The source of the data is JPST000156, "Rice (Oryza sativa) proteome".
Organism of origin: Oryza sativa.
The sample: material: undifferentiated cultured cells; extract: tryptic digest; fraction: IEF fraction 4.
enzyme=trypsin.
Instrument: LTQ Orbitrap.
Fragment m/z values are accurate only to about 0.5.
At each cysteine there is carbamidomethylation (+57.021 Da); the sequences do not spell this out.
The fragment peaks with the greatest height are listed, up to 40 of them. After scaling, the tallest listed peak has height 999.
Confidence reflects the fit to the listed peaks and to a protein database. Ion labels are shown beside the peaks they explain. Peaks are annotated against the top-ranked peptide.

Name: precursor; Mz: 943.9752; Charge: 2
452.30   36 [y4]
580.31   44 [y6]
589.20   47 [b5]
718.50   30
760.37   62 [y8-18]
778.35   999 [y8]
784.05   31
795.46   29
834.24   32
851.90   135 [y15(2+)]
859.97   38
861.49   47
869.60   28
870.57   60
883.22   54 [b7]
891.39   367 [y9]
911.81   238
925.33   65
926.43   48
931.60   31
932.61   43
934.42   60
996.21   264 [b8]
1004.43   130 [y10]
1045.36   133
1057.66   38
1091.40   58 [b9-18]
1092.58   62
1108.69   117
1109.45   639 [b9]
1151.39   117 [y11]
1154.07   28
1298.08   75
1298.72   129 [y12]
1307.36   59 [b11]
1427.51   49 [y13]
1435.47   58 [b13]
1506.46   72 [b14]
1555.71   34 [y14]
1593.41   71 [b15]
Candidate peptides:
#1 LAM[Oxidation]QEFM[Oxidation]ILPTGAASFK - very high, 99%
Mods: oxidation on M3 and oxidation on M7
Elemental formula: C85H135N19O25S2
Error: +2.1 ppm
Intensity explained: 74%
Backbone bonds with an ion: 12 of 16
Protein: Enolase (ENO1, Q42971)
Stretches of unproven order: L1-A2, P10-T11, G12-A13, F16-K17